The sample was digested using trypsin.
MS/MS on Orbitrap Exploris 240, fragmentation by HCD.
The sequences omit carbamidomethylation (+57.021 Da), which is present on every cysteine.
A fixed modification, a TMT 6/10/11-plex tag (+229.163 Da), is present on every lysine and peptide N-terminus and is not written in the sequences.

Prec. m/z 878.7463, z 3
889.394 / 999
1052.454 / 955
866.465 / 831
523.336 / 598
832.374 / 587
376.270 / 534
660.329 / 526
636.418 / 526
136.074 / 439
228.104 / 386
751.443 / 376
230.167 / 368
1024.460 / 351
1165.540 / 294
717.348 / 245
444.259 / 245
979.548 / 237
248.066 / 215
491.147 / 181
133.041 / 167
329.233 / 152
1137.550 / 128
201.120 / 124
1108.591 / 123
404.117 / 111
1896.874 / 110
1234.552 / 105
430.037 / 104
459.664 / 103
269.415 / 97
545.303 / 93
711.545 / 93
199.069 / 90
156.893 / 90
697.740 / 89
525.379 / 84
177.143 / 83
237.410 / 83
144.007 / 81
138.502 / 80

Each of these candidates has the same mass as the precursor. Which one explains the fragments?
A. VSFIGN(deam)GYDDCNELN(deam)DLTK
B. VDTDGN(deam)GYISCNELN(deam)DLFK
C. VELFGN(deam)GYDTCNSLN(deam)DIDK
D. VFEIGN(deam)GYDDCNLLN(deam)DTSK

B, which is VDTDGN(deam)GYISCNELN(deam)DLFK. Matching b and y ions: 2 for A, 15 for B, 2 for C and 2 for D.

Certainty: 0.99
Fragment matches:
133.041  imm C(cam)
136.074  imm Y
201.120  IS internal
230.167  cleaved tag
248.066  SC internal
329.233  b1
376.270  y1
404.117  CNE internal
444.259  b2
491.147  SCNE internal
523.336  y2
545.303  b3
636.418  y3
660.329  b4
717.348  b5
751.443  y4
832.374  b6
866.465  y5
889.394  b7
979.548  y6
1024.460  a8
1052.454  b8
1108.591  y7
1137.550  a9
1165.540  b9
1234.552  b10-18